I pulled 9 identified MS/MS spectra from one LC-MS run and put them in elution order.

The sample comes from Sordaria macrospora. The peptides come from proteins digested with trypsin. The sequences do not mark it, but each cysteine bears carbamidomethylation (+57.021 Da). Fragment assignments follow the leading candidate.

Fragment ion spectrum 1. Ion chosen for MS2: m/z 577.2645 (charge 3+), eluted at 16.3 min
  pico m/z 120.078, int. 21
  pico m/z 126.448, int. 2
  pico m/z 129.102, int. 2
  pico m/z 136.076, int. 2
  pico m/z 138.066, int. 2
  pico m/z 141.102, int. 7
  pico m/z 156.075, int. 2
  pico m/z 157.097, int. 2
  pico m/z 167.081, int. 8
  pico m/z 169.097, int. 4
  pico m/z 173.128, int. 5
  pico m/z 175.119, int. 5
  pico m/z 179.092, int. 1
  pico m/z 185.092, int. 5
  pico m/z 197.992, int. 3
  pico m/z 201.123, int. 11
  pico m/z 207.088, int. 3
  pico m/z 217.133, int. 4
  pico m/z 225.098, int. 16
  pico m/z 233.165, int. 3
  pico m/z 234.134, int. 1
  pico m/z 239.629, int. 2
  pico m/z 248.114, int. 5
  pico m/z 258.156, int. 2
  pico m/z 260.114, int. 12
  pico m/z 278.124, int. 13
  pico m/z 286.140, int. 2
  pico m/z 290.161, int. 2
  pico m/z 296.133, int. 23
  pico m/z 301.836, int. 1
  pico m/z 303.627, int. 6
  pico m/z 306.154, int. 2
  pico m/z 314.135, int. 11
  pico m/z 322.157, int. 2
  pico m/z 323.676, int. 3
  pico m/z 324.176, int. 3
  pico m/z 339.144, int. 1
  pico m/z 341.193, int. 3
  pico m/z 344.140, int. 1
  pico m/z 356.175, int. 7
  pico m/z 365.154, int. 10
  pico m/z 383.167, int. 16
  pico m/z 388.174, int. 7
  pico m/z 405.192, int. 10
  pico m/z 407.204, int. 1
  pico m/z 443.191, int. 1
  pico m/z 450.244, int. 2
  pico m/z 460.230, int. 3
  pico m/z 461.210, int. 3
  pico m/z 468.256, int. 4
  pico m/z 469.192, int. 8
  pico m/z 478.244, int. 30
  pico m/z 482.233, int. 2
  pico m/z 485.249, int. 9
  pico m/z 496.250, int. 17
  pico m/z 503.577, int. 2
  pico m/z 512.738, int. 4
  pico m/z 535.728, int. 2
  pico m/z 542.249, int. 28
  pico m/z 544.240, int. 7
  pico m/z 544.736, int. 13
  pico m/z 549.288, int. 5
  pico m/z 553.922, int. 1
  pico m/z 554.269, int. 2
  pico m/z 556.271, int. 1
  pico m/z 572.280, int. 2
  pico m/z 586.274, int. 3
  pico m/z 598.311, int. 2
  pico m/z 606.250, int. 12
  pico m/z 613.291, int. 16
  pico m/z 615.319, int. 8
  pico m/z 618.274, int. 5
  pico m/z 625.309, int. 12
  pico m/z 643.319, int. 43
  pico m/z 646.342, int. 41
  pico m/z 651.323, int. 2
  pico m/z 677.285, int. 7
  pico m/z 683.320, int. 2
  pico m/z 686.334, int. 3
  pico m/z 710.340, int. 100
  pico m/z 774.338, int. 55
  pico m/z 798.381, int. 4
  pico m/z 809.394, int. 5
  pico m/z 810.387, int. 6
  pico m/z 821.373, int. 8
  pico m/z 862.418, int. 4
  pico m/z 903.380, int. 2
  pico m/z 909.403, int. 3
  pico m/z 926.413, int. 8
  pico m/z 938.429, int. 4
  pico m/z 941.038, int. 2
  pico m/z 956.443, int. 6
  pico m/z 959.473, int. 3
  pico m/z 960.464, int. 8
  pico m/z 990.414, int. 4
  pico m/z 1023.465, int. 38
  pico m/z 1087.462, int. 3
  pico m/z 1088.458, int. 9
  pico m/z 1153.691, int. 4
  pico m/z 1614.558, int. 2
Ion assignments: y_1 = 175.119, y_2 = 322.157, y_3 = 469.192, y_4 = 606.250, y_4^2 = 303.627, y_5 = 677.285, y_5^2 = 339.144, y_6 = 774.338, y_7 = 903.380, y_8 = 990.414, y_9 = 1087.462, y_9^2 = 544.240, b_3 = 296.133, b_4 = 383.167, b_5 = 496.250, b_6 = 643.319, b_9 = 956.443, y_2-CH4SO = 258.156, y_3-CH4SO = 405.192, y_4-CH4SO = 542.249, y_5-CH4SO = 613.291, y_6-CH4SO = 710.340, y_7-H2O^2 = 443.191, y_8-CH4SO = 926.413, y_9-CH4SO = 1023.465, y_9-NH3^2 = 535.728, b_3-H2O = 278.124, b_4-H2O = 365.154, b_5-H2O = 478.244, b_6-H2O = 625.309, b_8-H2O = 809.394, b_9-H2O = 938.429, a_5 = 468.256, internal-PAH = 306.154, internal-PSE = 314.135, internal-HSLF = 485.249, F immonium = 120.078
Potential peptides:
#1 ASHSLFPSEPAHM(+15.99)M(+15.99)R	99%
Elemental formula: C73H112N22O23S2

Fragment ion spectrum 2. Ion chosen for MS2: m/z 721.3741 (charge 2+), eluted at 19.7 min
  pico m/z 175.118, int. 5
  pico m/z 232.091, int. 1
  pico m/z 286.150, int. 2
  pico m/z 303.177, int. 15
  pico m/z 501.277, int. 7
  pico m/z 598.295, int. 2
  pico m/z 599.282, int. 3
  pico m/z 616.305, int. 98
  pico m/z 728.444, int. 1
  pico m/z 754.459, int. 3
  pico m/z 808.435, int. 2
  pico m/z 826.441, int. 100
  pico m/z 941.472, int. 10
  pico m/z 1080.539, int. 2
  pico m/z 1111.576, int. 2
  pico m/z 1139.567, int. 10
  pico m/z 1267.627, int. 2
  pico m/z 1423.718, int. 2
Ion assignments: y_1 = 175.118, y_2 = 303.177, y_5 = 616.305, y_8 = 941.472, b_3 = 232.091, b_5 = 501.277, b_8 = 826.441, b_11 = 1139.567, b_12 = 1267.627, y_2-NH3 = 286.150, y_5-H2O = 598.295, y_5-NH3 = 599.282, y_9-NH3 = 1080.539, b_8-H2O = 808.435, a_11 = 1111.576
Potential peptides:
#1 SSGLRPLDPSEQR	90%
Elemental formula: C59H100N20O22

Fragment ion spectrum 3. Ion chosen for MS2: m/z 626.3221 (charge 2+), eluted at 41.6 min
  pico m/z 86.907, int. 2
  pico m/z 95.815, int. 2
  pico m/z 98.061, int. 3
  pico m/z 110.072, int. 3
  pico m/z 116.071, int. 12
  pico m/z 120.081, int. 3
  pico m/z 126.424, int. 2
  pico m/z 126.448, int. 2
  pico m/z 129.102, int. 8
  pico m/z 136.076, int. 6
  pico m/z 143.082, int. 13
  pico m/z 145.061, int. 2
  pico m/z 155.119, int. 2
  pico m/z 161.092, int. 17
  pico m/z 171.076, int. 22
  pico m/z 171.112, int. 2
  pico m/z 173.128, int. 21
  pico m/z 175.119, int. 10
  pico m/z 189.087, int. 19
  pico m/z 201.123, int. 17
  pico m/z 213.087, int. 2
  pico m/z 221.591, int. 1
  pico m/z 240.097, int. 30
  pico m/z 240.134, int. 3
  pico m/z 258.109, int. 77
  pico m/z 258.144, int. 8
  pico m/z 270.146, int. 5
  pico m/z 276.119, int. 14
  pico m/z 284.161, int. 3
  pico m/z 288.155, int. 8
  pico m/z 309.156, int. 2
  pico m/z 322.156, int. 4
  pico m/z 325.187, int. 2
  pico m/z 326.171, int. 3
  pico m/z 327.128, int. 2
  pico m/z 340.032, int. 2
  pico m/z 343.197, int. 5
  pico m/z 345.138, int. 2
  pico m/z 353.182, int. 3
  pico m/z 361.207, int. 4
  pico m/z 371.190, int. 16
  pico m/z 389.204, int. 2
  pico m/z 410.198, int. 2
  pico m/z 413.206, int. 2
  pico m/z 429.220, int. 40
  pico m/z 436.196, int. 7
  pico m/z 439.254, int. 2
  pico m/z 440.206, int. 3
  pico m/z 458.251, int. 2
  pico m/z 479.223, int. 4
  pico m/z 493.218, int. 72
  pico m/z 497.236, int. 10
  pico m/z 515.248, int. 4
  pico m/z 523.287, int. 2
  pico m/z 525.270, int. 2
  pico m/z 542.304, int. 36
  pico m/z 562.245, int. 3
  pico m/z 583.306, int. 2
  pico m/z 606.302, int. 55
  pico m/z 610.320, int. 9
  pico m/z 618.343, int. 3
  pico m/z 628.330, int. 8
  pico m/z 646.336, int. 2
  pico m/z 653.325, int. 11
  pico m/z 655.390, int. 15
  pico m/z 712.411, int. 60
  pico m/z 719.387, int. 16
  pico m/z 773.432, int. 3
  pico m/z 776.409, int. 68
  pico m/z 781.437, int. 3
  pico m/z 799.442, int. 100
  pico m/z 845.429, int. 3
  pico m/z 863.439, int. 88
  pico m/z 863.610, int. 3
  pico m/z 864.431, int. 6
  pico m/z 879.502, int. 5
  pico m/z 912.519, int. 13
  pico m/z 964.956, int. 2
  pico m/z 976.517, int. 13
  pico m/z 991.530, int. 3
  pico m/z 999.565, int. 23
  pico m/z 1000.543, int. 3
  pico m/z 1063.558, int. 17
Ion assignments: y_1 = 175.119, y_2 = 322.156, y_3 = 436.196, y_4 = 493.218, y_5 = 606.302, y_6 = 719.387, y_7 = 776.409, y_8 = 863.439, y_9 = 976.517, y_10 = 1063.558, b_2 = 189.087, b_3 = 276.119, b_4 = 389.204, b_7 = 646.336, y_4-CH4SO = 429.220, y_5-CH4SO = 542.304, y_6-CH4SO = 655.390, y_7-CH4SO = 712.411, y_8-CH4SO = 799.442, y_8-H2O = 845.429, b_2-H2O = 171.076, b_3-H2O = 258.109, b_4-H2O = 371.190, b_6-H2O = 515.248, b_7-H2O = 628.330, a_2 = 161.092, a_4 = 361.207, a_7 = 618.343, internal-SG = 145.061, internal-GL = 171.112, internal-SL-CO = 173.128, internal-SL = 201.123, internal-LSG-H2O = 240.134, internal-LSG = 258.144, internal-SLS-H2O = 270.146, internal-SLS = 288.155
Potential peptides:
#1 STSLSGLIGNM(+15.99)R	99%
Elemental formula: C50H90N16O19S

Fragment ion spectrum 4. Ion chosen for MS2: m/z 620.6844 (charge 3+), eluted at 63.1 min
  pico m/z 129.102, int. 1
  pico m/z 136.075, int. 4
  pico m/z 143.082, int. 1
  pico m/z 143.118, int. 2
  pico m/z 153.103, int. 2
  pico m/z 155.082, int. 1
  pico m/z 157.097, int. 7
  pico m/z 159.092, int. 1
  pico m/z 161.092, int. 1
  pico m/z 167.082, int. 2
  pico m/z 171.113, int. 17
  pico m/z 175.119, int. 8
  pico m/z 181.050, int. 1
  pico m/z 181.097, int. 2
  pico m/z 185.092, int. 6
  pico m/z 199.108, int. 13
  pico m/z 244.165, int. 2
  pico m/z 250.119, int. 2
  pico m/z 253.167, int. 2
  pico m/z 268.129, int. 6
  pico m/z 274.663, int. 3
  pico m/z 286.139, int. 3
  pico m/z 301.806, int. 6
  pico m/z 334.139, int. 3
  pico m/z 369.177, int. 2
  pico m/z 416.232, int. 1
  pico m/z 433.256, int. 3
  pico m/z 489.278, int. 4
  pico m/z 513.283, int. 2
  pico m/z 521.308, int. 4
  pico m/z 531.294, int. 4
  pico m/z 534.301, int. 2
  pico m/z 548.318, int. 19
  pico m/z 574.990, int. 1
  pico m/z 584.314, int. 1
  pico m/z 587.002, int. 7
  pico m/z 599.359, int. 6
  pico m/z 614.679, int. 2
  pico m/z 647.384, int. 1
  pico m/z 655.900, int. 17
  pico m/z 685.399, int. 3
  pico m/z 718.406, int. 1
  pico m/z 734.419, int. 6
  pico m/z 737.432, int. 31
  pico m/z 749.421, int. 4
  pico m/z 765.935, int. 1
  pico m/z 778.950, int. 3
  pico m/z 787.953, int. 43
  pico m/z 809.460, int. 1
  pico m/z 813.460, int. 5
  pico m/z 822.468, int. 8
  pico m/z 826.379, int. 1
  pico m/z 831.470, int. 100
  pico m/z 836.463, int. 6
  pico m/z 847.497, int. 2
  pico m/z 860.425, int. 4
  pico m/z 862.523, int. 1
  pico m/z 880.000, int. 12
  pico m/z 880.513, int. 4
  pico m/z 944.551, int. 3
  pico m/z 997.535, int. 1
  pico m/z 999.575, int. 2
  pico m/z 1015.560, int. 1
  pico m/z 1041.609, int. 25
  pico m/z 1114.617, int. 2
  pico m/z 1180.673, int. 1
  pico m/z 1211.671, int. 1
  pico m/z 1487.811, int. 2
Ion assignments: y_1 = 175.119, y_4 = 548.318, y_4^2 = 274.663, y_5 = 647.384, y_6 = 734.419, y_7 = 847.497, y_8 = 944.551, y_9 = 1041.609, y_9^2 = 521.308, y_10^2 = 599.359, y_11^2 = 655.900, y_12^2 = 737.432, y_13^2 = 787.953, y_14^2 = 831.470, y_15^2 = 880.000, y_15^3 = 587.002, b_2 = 199.108, b_3 = 286.139, y_3-H2O = 433.256, y_4-NH3 = 531.294, y_10-NH3 = 1180.673, y_13-H2O^2 = 778.950, y_14-H2O^2 = 822.468, b_2-H2O = 181.097, b_3-H2O = 268.129, b_4-H2O = 369.177, a_2 = 171.113, p-H2O^3 = 614.679, internal-PS-CO = 157.097, internal-PS-H2O = 167.082, internal-PS = 185.092, internal-TYIR = 534.301, Y immonium = 136.075
Potential peptides:
#1 TPSTYIRPPLSVPYLR	99%
Elemental formula: C87H138N22O23

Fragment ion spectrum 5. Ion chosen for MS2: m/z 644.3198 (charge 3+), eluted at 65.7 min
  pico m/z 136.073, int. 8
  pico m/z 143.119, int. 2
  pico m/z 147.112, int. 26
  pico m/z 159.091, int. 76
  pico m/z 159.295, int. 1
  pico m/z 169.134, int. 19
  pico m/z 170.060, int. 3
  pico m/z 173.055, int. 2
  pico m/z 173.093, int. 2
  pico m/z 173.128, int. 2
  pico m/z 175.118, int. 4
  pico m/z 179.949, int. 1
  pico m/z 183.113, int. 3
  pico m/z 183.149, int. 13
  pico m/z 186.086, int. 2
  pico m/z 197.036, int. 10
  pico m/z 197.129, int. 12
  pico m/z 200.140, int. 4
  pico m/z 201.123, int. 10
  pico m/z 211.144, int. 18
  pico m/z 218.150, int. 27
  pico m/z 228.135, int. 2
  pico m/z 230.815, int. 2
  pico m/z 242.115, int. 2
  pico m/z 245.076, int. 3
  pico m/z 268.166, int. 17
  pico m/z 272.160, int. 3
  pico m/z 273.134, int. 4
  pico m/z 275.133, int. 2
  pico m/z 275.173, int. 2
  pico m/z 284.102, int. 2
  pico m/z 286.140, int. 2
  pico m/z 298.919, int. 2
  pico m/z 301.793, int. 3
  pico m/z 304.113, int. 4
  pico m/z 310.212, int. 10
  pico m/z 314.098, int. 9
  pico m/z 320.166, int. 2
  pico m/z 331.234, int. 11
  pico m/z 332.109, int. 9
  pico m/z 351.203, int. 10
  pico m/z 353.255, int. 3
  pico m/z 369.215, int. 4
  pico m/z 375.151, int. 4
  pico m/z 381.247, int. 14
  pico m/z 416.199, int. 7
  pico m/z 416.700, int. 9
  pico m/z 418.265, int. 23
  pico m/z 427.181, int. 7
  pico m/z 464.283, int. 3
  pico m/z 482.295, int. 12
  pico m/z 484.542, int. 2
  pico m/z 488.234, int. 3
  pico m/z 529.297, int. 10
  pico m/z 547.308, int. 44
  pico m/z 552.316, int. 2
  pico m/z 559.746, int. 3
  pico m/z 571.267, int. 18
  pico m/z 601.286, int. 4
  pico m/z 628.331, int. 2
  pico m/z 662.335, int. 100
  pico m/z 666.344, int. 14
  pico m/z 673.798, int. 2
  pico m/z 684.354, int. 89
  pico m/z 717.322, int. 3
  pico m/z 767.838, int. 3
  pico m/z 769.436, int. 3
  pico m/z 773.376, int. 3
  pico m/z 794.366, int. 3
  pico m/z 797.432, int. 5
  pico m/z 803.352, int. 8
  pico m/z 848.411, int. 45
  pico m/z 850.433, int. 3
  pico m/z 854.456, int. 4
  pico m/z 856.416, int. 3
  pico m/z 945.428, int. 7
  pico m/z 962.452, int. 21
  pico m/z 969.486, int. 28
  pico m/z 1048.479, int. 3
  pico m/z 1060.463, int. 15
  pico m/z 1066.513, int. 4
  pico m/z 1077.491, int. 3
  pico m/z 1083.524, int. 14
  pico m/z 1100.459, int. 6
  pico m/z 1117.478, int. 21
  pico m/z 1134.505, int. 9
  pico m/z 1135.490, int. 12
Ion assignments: y_1 = 147.112, y_2 = 218.150, y_3 = 331.234, y_4 = 418.265, y_5 = 547.308, y_6 = 662.335, y_7 = 848.411, y_8 = 962.452, y_9 = 1077.491, y_10 = 1134.505, b_2 = 211.144, b_3 = 310.212, b_4 = 381.247, b_5 = 482.295, b_7 = 684.354, b_8 = 797.432, b_9 = 854.456, b_10 = 969.486, b_11 = 1083.524, y_2-H2O = 200.140, y_2-NH3 = 201.123, y_5-H2O = 529.297, y_7-NH3^2 = 416.199, y_8-NH3 = 945.428, y_9-NH3 = 1060.463, y_10-NH3 = 1117.478, b_5-H2O = 464.283, b_7-H2O = 666.344, b_11-NH3 = 1066.513, a_2 = 183.149, a_4 = 353.255, internal-PV-CO = 169.134, internal-GD = 173.055, internal-AT = 173.093, internal-PV = 197.129, internal-DE = 245.076, internal-PVA = 268.166, internal-VAT = 272.160, internal-DLG = 286.140, internal-TSD = 304.113, internal-DES-H2O = 314.098, internal-DES = 332.109, internal-PVAT = 369.215, internal-ATSD = 375.151, internal-PVATSD = 571.267, W immonium = 159.091
Potential peptides:
#1 LPVATSDLGDNWDESLAK	99%
Elemental formula: C84H131N21O31

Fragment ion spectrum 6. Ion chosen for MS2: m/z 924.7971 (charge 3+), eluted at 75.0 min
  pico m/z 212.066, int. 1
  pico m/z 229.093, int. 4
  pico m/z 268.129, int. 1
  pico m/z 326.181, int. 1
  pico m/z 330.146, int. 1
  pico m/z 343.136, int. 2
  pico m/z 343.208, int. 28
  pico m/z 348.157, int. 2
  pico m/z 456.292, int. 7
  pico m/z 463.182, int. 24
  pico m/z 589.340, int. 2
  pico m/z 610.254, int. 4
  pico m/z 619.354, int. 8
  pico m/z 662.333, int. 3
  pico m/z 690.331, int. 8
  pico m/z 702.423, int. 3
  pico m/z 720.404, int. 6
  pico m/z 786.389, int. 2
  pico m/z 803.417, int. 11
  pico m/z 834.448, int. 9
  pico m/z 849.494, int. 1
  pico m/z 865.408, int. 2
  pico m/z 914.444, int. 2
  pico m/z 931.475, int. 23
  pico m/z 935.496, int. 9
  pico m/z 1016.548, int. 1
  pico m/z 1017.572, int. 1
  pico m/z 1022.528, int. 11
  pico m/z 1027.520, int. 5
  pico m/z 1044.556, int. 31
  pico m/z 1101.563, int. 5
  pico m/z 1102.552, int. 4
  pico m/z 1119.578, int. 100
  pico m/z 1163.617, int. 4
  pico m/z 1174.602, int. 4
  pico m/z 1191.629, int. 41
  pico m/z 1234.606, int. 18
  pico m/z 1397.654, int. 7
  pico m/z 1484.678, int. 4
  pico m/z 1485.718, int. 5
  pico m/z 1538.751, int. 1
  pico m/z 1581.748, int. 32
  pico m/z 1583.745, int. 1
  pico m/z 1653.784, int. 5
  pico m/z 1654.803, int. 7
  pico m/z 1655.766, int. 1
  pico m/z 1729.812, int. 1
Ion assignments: y_3 = 343.208, y_4 = 456.292, y_5 = 619.354, y_6 = 720.404, y_7 = 834.448, y_8 = 935.496, y_9 = 1022.528, y_10 = 1119.578, y_11 = 1234.606, y_12 = 1397.654, y_14 = 1581.748, b_2 = 229.093, b_3 = 343.136, b_6 = 690.331, b_7 = 803.417, b_8 = 931.475, b_9 = 1044.556, b_10 = 1191.629, b_14 = 1653.784, y_3-NH3 = 326.181, y_10-H2O = 1101.563, y_10-NH3 = 1102.552, b_2-NH3 = 212.066, b_7-NH3 = 786.389, b_8-NH3 = 914.444, b_9-NH3 = 1027.520, b_10-NH3 = 1174.602, a_6 = 662.333, internal-PSY-H2O = 330.146, internal-PSY = 348.157, internal-PSYD = 463.182
Potential peptides:
#1 NNNPLHIQIFPSYDPSTNTYIPAR	99%
Elemental formula: C125H186N34O38

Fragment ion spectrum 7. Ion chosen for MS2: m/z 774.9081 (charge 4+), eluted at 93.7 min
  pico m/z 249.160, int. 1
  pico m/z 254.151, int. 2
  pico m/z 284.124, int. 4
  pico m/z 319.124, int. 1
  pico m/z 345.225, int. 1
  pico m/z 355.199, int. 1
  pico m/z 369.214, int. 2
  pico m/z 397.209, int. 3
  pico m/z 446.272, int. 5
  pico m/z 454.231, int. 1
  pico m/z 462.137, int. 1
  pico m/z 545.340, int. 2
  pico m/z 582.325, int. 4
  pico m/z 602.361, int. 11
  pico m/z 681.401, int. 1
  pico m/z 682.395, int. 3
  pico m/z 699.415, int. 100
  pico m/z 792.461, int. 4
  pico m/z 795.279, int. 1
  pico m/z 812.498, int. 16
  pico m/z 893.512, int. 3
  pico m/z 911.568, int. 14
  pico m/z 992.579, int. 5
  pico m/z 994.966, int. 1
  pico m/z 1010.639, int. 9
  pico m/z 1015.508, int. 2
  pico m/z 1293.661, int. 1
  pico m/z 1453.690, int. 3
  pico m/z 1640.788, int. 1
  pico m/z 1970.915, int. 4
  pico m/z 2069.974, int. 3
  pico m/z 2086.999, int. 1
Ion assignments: y_3 = 345.225, y_4 = 446.272, y_5 = 545.340, y_6 = 602.361, y_7 = 699.415, y_8 = 812.498, y_9 = 911.568, y_10 = 1010.639, b_3 = 284.124, b_4 = 397.209, b_5 = 454.231, b_6 = 582.325, b_8 = 792.461, b_9 = 893.512, b_10 = 992.579, b_13 = 1293.661, b_14 = 1453.690, b_20 = 2086.999, y_7-H2O = 681.401, y_7-NH3 = 682.395, y_19-H2O^2 = 1015.508, b_20-NH3 = 2069.974, a_4 = 369.214, internal-PGV = 254.151, internal-PGVT = 355.199
Potential peptides:
#1 GPELGKPITVGEDCWFGGSVVVLPGVTIGR	99%
Elemental formula: C140H222N36O41S

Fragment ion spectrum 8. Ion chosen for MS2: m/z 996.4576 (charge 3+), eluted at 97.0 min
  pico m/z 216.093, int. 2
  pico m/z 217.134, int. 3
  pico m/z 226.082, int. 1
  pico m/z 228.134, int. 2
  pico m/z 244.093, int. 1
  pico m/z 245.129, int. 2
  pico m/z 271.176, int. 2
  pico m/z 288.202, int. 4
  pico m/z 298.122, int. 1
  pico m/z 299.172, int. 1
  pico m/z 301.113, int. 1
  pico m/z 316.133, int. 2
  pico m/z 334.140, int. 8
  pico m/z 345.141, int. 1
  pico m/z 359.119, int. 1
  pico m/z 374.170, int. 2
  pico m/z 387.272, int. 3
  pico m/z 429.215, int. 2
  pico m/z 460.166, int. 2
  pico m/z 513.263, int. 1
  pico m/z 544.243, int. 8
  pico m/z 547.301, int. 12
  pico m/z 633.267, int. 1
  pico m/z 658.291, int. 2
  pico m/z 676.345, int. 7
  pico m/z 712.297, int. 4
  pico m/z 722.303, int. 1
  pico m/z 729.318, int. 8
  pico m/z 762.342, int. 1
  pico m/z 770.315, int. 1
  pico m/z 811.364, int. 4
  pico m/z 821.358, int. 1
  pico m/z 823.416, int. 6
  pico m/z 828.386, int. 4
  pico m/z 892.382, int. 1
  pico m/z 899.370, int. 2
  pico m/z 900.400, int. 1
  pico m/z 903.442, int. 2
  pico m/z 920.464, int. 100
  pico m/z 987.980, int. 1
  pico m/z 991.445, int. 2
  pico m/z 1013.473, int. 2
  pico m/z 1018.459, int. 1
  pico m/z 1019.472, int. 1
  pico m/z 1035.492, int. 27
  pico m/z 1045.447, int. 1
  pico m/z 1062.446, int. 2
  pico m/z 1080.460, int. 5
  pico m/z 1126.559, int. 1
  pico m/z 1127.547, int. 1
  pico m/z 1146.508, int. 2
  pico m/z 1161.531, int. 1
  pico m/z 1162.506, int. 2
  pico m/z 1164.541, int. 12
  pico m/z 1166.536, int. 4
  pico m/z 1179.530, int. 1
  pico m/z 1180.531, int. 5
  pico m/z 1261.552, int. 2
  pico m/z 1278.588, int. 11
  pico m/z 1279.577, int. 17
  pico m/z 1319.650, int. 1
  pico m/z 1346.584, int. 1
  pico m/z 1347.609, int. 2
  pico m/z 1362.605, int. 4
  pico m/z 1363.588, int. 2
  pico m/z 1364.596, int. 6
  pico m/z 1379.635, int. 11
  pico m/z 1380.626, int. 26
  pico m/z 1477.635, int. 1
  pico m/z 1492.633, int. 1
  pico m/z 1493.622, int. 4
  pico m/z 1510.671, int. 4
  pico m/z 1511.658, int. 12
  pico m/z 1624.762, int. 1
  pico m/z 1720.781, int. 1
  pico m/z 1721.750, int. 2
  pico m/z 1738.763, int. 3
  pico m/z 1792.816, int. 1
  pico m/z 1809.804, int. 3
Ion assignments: y_2 = 288.202, y_3 = 387.272, y_4 = 547.301, y_5 = 676.345, y_6 = 823.416, y_7 = 920.464, y_8 = 1035.492, y_9 = 1164.541, y_10 = 1278.588, y_11 = 1379.635, y_12 = 1510.671, b_10 = 1080.460, b_11 = 1179.530, b_14 = 1364.596, y_2-NH3 = 271.176, y_7-NH3 = 903.442, y_8-NH3 = 1018.459, y_9-H2O = 1146.508, y_10-NH3 = 1261.552, y_11-NH3 = 1362.605, y_12-H2O = 1492.633, y_12-NH3 = 1493.622, y_15-NH3 = 1720.781, b_3-H2O = 334.140, b_7-H2O = 762.342, b_10-H2O = 1062.446, b_11-H2O = 1161.531, b_11-NH3 = 1162.506, b_14-H2O = 1346.584, b_14-NH3 = 1347.609, internal-PF-CO = 217.134, internal-NE-H2O = 226.082, internal-VAG = 228.134, internal-NE = 244.093, internal-PF = 245.129, internal-PSM-H2O = 298.122, internal-AVAG = 299.172, internal-DNA = 301.113, internal-PSM = 316.133, internal-TNE = 345.141, internal-NED = 359.119, internal-PFE = 374.170, internal-PSML = 429.215, internal-TNED = 460.166, internal-PSMLD = 544.243, internal-PFECV = 633.267, internal-PSMLDN = 658.291
Potential peptides:
#1 STYPSMLDNAVAGGLMTNEDPFECVIR	98%
Elemental formula: C127H199N33O44S3

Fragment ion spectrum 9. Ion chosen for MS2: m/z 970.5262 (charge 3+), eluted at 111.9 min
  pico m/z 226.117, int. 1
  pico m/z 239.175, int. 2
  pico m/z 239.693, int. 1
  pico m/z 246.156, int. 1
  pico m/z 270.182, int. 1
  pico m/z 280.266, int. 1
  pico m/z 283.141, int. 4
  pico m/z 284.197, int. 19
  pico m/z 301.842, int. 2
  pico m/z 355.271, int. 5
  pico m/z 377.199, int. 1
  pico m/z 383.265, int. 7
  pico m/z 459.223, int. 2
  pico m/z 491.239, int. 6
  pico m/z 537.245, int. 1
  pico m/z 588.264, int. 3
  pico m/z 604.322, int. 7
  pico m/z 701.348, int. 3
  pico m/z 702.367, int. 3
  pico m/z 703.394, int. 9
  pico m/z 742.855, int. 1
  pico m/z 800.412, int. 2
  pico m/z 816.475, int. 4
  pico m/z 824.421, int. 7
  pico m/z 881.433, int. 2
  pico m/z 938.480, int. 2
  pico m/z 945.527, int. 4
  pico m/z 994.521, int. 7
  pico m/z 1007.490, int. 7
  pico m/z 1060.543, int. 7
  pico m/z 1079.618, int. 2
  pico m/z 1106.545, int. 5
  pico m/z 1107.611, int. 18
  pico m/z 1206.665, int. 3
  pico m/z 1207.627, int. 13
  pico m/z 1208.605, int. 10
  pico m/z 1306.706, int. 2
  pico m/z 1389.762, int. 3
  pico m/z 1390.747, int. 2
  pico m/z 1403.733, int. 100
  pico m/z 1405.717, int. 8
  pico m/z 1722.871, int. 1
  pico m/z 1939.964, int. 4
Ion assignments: y_2 = 246.156, y_3 = 377.199, y_4 = 491.239, y_5 = 604.322, y_6 = 703.394, y_7 = 816.475, y_8 = 945.527, y_9 = 1060.543, y_10 = 1207.627, y_11 = 1306.706, y_12 = 1403.733, y_12^2 = 702.367, b_3 = 284.197, b_4 = 383.265, b_11 = 994.521, b_12 = 1107.611, b_13 = 1206.665, b_16-H2O = 1389.762, b_16-NH3 = 1390.747, a_4 = 355.271, a_12 = 1079.618, internal-PQ = 226.117, internal-AVV = 270.182, internal-PQG = 283.141, internal-PVFD = 459.223, internal-PVFDE = 588.264, internal-PVFDEI = 701.348
Potential peptides:
#1 LAVVPQGGNTGLVGGSVPVFDEIVLNMAR	99%
Elemental formula: C129H213N35O39S